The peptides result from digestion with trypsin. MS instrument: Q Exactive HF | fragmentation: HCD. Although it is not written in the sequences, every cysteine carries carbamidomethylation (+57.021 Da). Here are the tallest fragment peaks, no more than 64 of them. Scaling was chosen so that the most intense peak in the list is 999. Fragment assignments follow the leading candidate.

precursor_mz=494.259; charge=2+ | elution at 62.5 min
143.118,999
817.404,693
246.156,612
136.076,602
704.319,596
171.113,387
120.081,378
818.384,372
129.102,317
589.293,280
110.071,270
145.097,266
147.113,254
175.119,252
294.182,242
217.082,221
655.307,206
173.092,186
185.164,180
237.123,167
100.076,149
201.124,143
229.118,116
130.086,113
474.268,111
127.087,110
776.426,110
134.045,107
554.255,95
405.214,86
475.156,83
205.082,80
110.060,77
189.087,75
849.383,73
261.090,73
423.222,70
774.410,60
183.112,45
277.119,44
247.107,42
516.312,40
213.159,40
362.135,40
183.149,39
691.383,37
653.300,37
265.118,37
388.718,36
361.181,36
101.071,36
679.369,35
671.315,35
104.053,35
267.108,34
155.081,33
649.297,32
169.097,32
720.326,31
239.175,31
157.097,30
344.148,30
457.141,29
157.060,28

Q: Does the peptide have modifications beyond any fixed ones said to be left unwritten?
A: No reportable modification.

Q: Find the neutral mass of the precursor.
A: 986.503 Da. Working: subtract the proton mass 1.00728 from the m/z, then multiply by 2.

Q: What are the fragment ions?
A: y1 175.119 | y3 361.181 | y4 474.268 | y5 589.293 | y6 704.319 | y7 817.404 | b2 171.113 | y6-NH3^2 344.148 | a2 143.118

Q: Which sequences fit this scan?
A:
#1 VAIDDLEGR | 0.99

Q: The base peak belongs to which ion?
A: That peak, m/z 143.118, is a2: the first 2 residues (VA), charge 1+, minus CO.